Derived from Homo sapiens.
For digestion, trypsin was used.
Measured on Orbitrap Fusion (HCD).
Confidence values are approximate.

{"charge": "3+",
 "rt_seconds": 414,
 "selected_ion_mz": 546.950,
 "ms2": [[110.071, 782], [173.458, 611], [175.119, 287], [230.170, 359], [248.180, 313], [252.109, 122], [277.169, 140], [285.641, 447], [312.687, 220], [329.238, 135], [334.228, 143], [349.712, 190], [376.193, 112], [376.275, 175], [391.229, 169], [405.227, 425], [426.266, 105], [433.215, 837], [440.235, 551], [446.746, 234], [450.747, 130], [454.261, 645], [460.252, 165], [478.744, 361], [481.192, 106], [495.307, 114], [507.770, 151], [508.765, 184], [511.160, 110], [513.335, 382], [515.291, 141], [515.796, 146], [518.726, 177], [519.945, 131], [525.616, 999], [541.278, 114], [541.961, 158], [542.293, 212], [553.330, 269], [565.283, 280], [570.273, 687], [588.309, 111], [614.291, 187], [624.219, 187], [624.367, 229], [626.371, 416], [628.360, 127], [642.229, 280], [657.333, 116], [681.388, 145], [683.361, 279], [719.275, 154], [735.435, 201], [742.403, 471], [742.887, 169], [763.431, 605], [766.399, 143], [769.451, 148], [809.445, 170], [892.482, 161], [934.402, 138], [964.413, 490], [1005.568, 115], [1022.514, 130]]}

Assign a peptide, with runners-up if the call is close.
1. (tmt)-SHVAGQM(ox)LHGGGSR (0.99)

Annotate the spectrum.
110.071 is imm. H | 175.119 is y1+ | 230.170 is whole tag | 252.109 is internal HGG | 277.169 is b3++ | 285.641 is y6++ | 312.687 is b4++ | 376.193 is y4+ | 405.227 is b6++ | 426.266 is a2+ | 433.215 is y5+ | 454.261 is b2+ | 478.744 is b7++ | 525.616 is precursor-CH4SO+++ | 541.278 is precursor-NH3+++ | 553.330 is b3+ | 570.273 is y6+ | 624.367 is b4+ | 681.388 is b5+ | 683.361 is y7+ | 766.399 is y8-CH4SO+ | 809.445 is b6+ | 892.482 is b7-CH4SO+ | 1005.568 is b8-CH4SO+ | 1022.514 is y11-CH4SO+

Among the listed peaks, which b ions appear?
b2, b3, b4, b5, b6 and b7.

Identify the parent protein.
Carnitine O-acetyltransferase (CRAT, P43155), residues 302 to 315.

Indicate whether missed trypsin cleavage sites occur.
Missed cleavages: none.

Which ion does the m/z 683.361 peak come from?
m/z 683.361, ion y7+, the last 7 residues (LHGGGSR), charge 1+.